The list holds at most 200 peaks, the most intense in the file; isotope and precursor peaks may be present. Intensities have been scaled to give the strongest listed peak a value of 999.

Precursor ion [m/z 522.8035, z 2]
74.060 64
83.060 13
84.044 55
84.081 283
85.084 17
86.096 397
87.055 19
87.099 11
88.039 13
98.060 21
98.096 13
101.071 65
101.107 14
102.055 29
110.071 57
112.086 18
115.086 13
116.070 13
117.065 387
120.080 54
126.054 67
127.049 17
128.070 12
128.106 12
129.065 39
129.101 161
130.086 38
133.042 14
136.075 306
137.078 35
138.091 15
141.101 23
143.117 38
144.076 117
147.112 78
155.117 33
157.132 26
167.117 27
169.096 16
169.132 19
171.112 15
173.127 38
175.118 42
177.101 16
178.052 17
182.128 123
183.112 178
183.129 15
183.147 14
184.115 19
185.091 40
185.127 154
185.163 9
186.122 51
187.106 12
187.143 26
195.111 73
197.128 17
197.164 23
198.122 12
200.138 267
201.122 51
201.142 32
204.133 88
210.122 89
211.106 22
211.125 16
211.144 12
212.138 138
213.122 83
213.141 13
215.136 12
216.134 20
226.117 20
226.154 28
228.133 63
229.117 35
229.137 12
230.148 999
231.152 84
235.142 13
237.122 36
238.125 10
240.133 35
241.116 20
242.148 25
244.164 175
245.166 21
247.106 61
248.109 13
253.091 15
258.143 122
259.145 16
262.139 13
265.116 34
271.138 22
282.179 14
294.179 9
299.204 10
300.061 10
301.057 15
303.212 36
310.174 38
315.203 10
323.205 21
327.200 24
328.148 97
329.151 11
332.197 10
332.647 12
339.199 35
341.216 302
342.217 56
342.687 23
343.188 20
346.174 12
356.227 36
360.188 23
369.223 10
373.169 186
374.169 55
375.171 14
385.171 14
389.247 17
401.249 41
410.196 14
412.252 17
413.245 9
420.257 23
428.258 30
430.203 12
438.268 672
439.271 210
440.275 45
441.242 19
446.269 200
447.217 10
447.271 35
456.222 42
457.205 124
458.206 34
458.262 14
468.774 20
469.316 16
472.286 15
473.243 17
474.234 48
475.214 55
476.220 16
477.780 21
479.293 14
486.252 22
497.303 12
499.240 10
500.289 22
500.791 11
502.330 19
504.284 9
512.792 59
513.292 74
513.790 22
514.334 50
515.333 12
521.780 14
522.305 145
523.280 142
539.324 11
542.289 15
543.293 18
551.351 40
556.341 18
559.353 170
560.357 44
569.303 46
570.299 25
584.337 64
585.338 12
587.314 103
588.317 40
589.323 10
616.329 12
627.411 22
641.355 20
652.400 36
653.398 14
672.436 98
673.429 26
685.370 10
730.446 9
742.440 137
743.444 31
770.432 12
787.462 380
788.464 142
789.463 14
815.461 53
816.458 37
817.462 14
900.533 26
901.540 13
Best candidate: (cam)-SLDLLGLEK
Posterior probability: 65%
Observed mass: 1043.592 Da
Fragment matches: 84.044 (imm E-H2O), 84.081 (imm K-NH3), 85.084 (imm K-NH3 M+1), 86.096 (imm L/I), 87.099 (imm L/I M+1), 88.039 (imm D), 101.107 (imm K), 102.055 (imm E), 117.065 (a1), 129.101 (y1-H2O), 130.086 (y1-NH3), 147.112 (y1), 230.148 (a2), 231.152 (a2 M+1), 240.133 (b2-H2O), 258.143 (b2), 259.145 (b2 M+1), 373.169 (b3), 374.169 (b3 M+1), 375.171 (b3 M+2), 486.252 (b4), 770.432 (y7-NH3), 900.533 (y8), 901.540 (y8 M+1)

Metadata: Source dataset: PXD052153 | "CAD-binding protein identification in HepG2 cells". The sample derives from Homo sapiens. Conditions of this sample: strain: HepG2; material: cell lysate; genotype: stable expression of FLAG-tagged CAD; treatment: pull-down with bait FLAG-CAD; extract: anti-FLAG M2 affinity purification, on-bead tryptic digest. The peptides result from digestion with trypsin. Acquisition: HCD on Q Exactive.